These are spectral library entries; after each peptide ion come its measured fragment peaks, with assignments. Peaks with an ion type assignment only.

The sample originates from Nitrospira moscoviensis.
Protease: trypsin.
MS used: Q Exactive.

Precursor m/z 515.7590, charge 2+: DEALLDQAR
1. 86.096 (78) [L/I immonium]
2. 175.119 (32) [y1]
3. 217.081 (62) [a2]
4. 245.075 (100) [b2]
5. 316.113 (50) [b3]
6. 374.211 (26) [y3]
7. 489.235 (24) [y4]
8. 602.316 (52) [y5]
9. 715.401 (22) [y6]
10. 786.443 (25) [y7]
Confidence in the match: very high, 99%

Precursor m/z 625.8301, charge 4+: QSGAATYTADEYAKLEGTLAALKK
1. 173.093 (46) [AT internal]
2. 187.072 (35) [AD internal]
3. 198.087 (23) [b2-H2O]
4. 199.071 (30) [b2-NH3]
5. 200.140 (47) [AK internal]
6. 215.139 (27) [TL internal]
7. 216.099 (40) [b2]
8. 217.082 (21) [DE-CO internal]
9. 237.123 (100) [TY-CO internal]
10. 242.186 (43) [KL internal]
11. 245.077 (46) [DE internal]
12. 247.108 (43) [TY-H2O internal]
13. 256.092 (26) [b3-NH3]
14. 265.119 (44) [TY internal]
15. 275.208 (63) [y2]
16. 287.134 (26) [SGAA internal]
17. 288.119 (27) [TAD internal]
18. 316.115 (25) [ADE internal]
19. 326.146 (28) [b4-H2O]
20. 327.130 (100) [b4-NH3]
21. 388.292 (34) [y3]
22. 397.185 (41) [b5-H2O]
23. 398.168 (39) [b5-NH3]
24. 408.140 (31) [DEY internal]
25. 459.331 (50) [y4]
26. 479.180 (38) [ADEY internal]
27. 498.232 (86) [b6-H2O]
28. 499.224 (37) [b6-NH3]
29. 530.368 (65) [y5]
30. 586.372 (25) [y11²⁺]
31. 661.297 (35) [b7-H2O]
32. 762.340 (23) [b8-H2O]
33. 801.518 (68) [y8]
34. 825.466 (38) [y15²⁺]
35. 860.970 (33) [y16²⁺]
36. 911.506 (49) [y17²⁺]
37. 930.566 (72) [y9]
38. 1043.648 (96) [y10]
39. 1171.743 (32) [y11]
40. 1242.766 (25) [y12]
Confidence in the match: very high, 99%

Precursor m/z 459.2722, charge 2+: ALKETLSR
1. 84.081 (82) [K-NH3 immonium]
2. 86.097 (100) [L/I immonium]
3. 101.107 (7) [K immonium]
4. 112.087 (15) [R-NH3 immonium]
5. 157.133 (65) [a2]
6. 158.092 (9) [y1-NH3]
7. 175.118 (87) [y1]
8. 185.128 (10) [b2]
9. 262.149 (8) [y2]
10. 358.699 (22) [y6-NH3²⁺]
11. 367.212 (35) [y6²⁺]
12. 476.281 (40) [y4]
13. 587.313 (14) [y5-H2O]
14. 605.323 (63) [y5]
15. 733.415 (32) [y6]
Confidence in the match: very high, 99%

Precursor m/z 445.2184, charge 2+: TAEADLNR
1. 74.060 (38) [a1]
2. 84.044 (30) [E-H2O immonium]
3. 86.096 (96) [L/I immonium]
4. 102.055 (43) [E immonium]
5. 112.087 (14) [R-NH3 immonium]
6. 145.096 (100) [a2]
7. 155.080 (14) [b2-H2O]
8. 158.091 (12) [y1-NH3]
9. 173.091 (68) [b2]
10. 175.118 (69) [y1]
11. 259.138 (15) [y4²⁺]
12. 272.134 (10) [y2-NH3]
13. 402.242 (20) [y3]
14. 517.266 (8) [y4]
15. 588.306 (19) [y5]
16. 717.351 (18) [y6]
Confidence in the match: very high, 99%

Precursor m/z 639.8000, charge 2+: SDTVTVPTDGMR
1. 158.092 (2) [y1-NH3]
2. 173.128 (19) [TV-CO internal]
3. 175.070 (5) [a2]
4. 175.118 (14) [y1]
5. 183.112 (9) [TV-H2O internal]
6. 199.070 (2) [DT-H2O internal]
7. 201.122 (13) [TV internal]
8. 203.065 (19) [b2]
9. 217.081 (4) [DT internal]
10. 276.118 (3) [a3]
11. 284.159 (11) [TVT-H2O internal]
12. 286.102 (50) [b3-H2O]
13. 302.171 (4) [TVT internal]
14. 304.113 (32) [b3]
15. 314.133 (4) [PTD internal]
16. 338.656 (5) [y6²⁺]
17. 363.179 (52) [y3]
18. 371.152 (2) [PTDG internal]
19. 385.170 (12) [b4-H2O]
20. 403.181 (5) [b4]
21. 478.203 (2) [y4]
22. 486.217 (11) [b5-H2O]
23. 504.230 (3) [b5]
24. 579.253 (2) [y5]
25. 658.294 (4) [y6-H2O]
26. 659.280 (8) [y6-NH3]
27. 676.305 (100) [y6]
28. 775.372 (20) [y7]
29. 876.419 (51) [y8]
30. 975.489 (7) [y9]
Confidence in the match: very high, 99%